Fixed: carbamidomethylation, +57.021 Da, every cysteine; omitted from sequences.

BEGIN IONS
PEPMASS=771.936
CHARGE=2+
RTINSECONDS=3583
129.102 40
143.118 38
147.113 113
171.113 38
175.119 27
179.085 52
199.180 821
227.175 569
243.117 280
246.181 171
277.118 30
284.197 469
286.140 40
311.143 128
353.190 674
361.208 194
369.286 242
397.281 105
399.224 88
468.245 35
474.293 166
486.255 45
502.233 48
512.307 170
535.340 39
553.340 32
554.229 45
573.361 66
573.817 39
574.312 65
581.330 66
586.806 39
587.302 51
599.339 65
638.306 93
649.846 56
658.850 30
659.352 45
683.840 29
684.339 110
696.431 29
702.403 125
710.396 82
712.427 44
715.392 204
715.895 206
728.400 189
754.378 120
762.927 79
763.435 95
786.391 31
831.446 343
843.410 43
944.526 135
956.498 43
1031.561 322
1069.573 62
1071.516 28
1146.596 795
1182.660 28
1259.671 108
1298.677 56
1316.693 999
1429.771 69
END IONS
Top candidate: ILGLDSLEEVLDVK
How sure: secure, 99%
Mods: none
Chemical formula: C69H119N15O24
Theoretical neutral mass: 1541.8552 Da
Explained intensity: 75%
Bond coverage: 13 of 13
Observed mass: 1541.857 Da
Assignments: y1-H2O (129.102); internal LG-CO (143.118); y1 (147.113); internal LG (171.113); a2 (199.180); b2 (227.175); y2 (246.181); b3 (284.197); internal GLD (286.140); y3 (361.208); a4 (369.286); b4 (397.281); internal LGLD (399.224); y4 (474.293); b5 (512.307); y5 (573.361); b6-H2O (581.330); b6 (599.339); y12-H2O(2+) (649.846); y12(2+) (658.850); y12(2+) iso1 (659.352); y6 (702.403); b7 (712.427); y13(2+) (715.392); y13(2+) iso1 (715.895); p-H2O(2+) (762.927); p-H2O(2+) iso1 (763.435); y7 (831.446); y8 (944.526); y9 (1031.561); b10 (1069.573); y10 (1146.596); b11 (1182.660); y11 (1259.671); y12-H2O (1298.677); y12 (1316.693); y13 (1429.771)

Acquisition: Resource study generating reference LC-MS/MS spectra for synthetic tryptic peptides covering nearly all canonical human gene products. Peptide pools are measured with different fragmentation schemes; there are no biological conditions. Which fragmentation method? HCD. Sample: chemically synthesised peptides.